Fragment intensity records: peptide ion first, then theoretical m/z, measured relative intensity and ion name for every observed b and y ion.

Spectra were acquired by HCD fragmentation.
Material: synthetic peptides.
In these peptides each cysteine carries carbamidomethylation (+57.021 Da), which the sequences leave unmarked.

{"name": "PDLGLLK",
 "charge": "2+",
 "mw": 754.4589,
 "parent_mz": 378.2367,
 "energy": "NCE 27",
 "msms": {"147.11": [42, "y1"], "213.09": [15, "b2"], "260.20": [67, "y2"], "373.28": [2, "y3"], "383.19": [18, "b4"], "430.30": [15, "y4"], "496.28": [46, "b5"], "543.39": [33, "y5"], "609.36": [3, "b6"], "658.41": [100, "y6"]}}

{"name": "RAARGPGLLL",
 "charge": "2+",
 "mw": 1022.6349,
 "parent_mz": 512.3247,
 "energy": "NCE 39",
 "msms": {"132.10": [63, "y1"], "228.15": [44, "b2"], "245.19": [95, "y2"], "256.66": [21, "b5(2+)"], "299.18": [23, "b3"], "333.69": [41, "b7(2+)"], "390.24": [62, "b8(2+)"], "446.78": [41, "b9(2+)"], "455.28": [28, "b4"], "569.37": [16, "y6"], "779.46": [10, "b8"], "796.50": [55, "y8"], "867.54": [100, "y9"]}}

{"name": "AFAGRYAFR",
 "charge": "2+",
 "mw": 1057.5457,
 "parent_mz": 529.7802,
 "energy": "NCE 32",
 "msms": {"175.12": [100, "y1"], "219.11": [84, "b2"], "290.15": [9, "b3"], "322.19": [8, "y2"], "356.70": [3, "y5(2+)"], "369.19": [2, "b7(2+)"], "385.21": [9, "y6(2+)"], "393.22": [13, "y3"], "420.73": [15, "y7(2+)"], "494.26": [15, "y8(2+)"], "503.27": [12, "b5"], "556.29": [43, "y4"], "666.34": [12, "b6"], "737.37": [26, "b7"], "769.41": [5, "y6"], "840.45": [8, "y7"], "884.44": [43, "b8"]}}

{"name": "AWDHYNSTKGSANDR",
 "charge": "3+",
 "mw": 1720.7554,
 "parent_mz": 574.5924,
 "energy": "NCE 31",
 "msms": {"175.12": [27, "y1"], "258.12": [14, "b2"], "374.19": [12, "y7(2+)"], "475.23": [9, "y4"], "510.21": [8, "b4"], "525.25": [10, "y10(2+)"], "562.26": [15, "y5"], "580.76": [3, "b10(2+)"], "606.78": [29, "y11(2+)"], "619.28": [100, "y6"], "673.27": [5, "b5"], "675.31": [40, "y12(2+)"], "732.83": [59, "y13(2+)"], "747.37": [21, "y7"], "787.32": [10, "b6"], "848.42": [9, "y8"], "874.35": [8, "b7"], "935.45": [5, "y9"], "975.40": [5, "b8"], "1049.50": [12, "y10"], "1212.56": [8, "y11"]}}

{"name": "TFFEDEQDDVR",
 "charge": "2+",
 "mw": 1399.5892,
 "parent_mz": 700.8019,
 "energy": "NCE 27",
 "msms": {"175.12": [8, "y1"], "249.12": [72, "b2"], "274.19": [27, "y2"], "389.21": [6, "y3"], "396.19": [12, "b3"], "504.24": [10, "y4"], "525.23": [3, "b4"], "576.74": [23, "y9(2+)"], "632.30": [14, "y5"], "640.26": [3, "b5"], "650.28": [3, "y10(2+)"], "761.34": [20, "y6"], "769.30": [1, "b6"], "876.37": [58, "y7"], "1005.41": [54, "y8"], "1152.48": [100, "y9"], "1299.55": [1, "y10"]}}

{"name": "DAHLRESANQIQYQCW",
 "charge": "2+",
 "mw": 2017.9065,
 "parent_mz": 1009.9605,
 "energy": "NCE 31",
 "msms": {"205.10": [25, "y1"], "324.13": [20, "b3"], "365.13": [100, "y2"], "437.21": [7, "b4"], "493.19": [12, "y3"], "497.74": [9, "b9(2+)"], "561.77": [88, "b10(2+)"], "593.32": [8, "b5"], "618.31": [35, "b11(2+)"], "656.25": [5, "y4"], "682.34": [57, "b12(2+)"], "722.36": [8, "b6"], "763.87": [18, "b13(2+)"], "784.31": [6, "y5"], "809.39": [8, "b7"], "827.90": [7, "b14(2+)"], "880.43": [15, "b8"], "907.92": [6, "b15(2+)"], "994.47": [20, "b9"], "1122.53": [33, "b10"], "1235.61": [41, "b11"], "1363.67": [30, "b12"], "1526.73": [7, "b13"]}}

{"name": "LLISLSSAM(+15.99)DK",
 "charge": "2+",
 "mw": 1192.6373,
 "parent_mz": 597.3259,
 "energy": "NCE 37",
 "msms": {"147.11": [33, "y1"], "227.18": [100, "b2"], "262.14": [13, "y2"], "409.18": [21, "y3"], "427.29": [6, "b4"], "480.21": [11, "y4"], "567.24": [21, "y5"], "654.28": [34, "y6"], "767.36": [17, "y7"], "854.39": [39, "y8"], "967.48": [21, "y9"]}}

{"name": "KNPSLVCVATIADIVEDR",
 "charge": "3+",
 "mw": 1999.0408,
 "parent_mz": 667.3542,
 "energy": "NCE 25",
 "msms": {"175.12": [4, "y1"], "243.15": [4, "b2"], "290.15": [7, "y2"], "400.21": [10, "b7(2+)"], "409.21": [7, "y7(2+)"], "419.19": [13, "y3"], "449.74": [15, "b8(2+)"], "465.75": [2, "y8(2+)"], "485.26": [11, "b9(2+)"], "516.27": [2, "y9(2+)"], "518.26": [32, "y4"], "535.79": [15, "b10(2+)"], "540.31": [4, "b5"], "592.33": [6, "b11(2+)"], "627.85": [5, "b12(2+)"], "631.34": [18, "y5"], "639.38": [21, "b6"], "685.36": [9, "b13(2+)"], "741.90": [2, "b14(2+)"], "746.37": [55, "y6"], "799.41": [19, "b7"], "817.41": [100, "y7"], "898.48": [13, "b8"], "930.49": [24, "y8"], "969.52": [15, "b9"], "1031.54": [34, "y9"], "1070.57": [18, "b10"], "1102.57": [16, "y10"], "1201.64": [2, "y11"], "1369.71": [2, "b13"]}}

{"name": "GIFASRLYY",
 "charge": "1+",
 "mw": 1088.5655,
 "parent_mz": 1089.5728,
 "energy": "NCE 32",
 "msms": {"318.18": [57, "b3"], "345.14": [10, "y2"], "389.22": [32, "b4"], "476.25": [14, "b5"], "614.33": [12, "y4"], "632.35": [100, "b6"], "701.36": [11, "y5"], "745.44": [32, "b7"], "908.50": [47, "b8"]}}

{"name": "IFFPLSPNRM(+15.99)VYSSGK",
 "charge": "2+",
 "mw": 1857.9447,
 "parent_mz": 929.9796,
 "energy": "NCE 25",
 "msms": {"147.11": [9, "y1"], "204.13": [8, "y2"], "261.16": [46, "b2"], "291.17": [30, "y3"], "378.20": [36, "y4"], "408.23": [15, "b3"], "541.26": [16, "y5"], "726.37": [100, "y13(2+)"], "799.90": [59, "y14(2+)"], "1154.56": [12, "y10"]}}

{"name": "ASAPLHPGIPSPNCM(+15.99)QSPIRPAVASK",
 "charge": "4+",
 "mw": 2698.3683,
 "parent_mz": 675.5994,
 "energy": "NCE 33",
 "msms": {"147.11": [31, "y1"], "159.08": [39, "b2"], "230.11": [11, "b3"], "234.14": [29, "y2"], "305.18": [18, "y3"], "557.95": [100, "y15(3+)"], "572.34": [14, "y6"], "577.31": [32, "b6"], "619.31": [29, "y17(3+)"], "650.86": [14, "y12(2+)"], "676.01": [39, "y19(3+)"], "730.87": [35, "y13(2+)"], "731.38": [35, "b8"], "754.05": [13, "y21(3+)"], "787.89": [31, "y14(2+)"], "824.09": [18, "y23(3+)"], "836.42": [94, "y15(2+)"], "844.47": [73, "b9"], "879.93": [15, "y16(2+)"], "928.46": [36, "y17(2+)"], "938.58": [22, "y9"], "1025.61": [15, "y10"], "1028.55": [13, "b11"], "1062.04": [35, "y20(2+)"]}}